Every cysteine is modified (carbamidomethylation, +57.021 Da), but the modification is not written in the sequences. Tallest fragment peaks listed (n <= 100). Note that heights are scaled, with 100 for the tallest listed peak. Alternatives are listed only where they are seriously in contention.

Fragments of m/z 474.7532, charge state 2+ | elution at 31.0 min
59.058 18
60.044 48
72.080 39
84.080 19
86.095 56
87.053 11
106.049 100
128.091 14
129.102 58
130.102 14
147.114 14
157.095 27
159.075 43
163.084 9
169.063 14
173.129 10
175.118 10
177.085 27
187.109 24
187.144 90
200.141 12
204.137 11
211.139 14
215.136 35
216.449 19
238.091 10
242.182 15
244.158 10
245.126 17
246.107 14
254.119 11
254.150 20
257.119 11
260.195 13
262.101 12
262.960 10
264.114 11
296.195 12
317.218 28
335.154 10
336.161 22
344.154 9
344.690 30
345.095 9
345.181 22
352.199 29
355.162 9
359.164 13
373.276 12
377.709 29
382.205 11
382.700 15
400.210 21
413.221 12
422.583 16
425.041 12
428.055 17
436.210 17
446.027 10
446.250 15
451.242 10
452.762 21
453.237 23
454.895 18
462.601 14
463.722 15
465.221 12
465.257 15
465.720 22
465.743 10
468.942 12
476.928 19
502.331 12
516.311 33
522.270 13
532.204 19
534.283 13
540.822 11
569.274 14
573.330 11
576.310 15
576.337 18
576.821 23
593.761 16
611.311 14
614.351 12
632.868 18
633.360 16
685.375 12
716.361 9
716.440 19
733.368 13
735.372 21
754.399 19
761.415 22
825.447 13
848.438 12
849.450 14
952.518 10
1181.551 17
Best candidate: TIGQITASAS
Confidence in the match: very strong, 99%
Calculated mass: 947.4924 Da
Error: -0.6 ppm
Explained intensity: 30%
Backbone bonds with an ion: 7 of 9
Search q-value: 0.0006
Residues the ladder does not order: T1-I2, G3-Q4
Marked peaks: 60.044 Imm-S; 86.095 Imm-L/I; 106.049 y1; 159.075 y2-H2O; 177.085 y2; 187.144 a2; 215.136 b2; 246.107 y3-H2O; 254.150 b3-H2O; 264.114 y3; 335.154 y4; 382.205 b4-H2O; 400.210 b4; 436.210 y5; 465.743 precursor-H2O^2; 614.351 b6; 685.375 b7; 716.361 y8-H2O; 754.399 b8-H2O; 825.447 b9-H2O

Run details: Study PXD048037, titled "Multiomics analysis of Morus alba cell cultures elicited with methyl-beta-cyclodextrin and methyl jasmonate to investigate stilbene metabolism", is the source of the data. The sample is from Morus alba. Sample conditions: material: suspension culture cells; extract: total protein, phenol extraction, tryptic digest. Protease: trypsin. Fragmentation was carried out by CID, with 6550 iFunnel Q-TOF LC/MS as the instrument.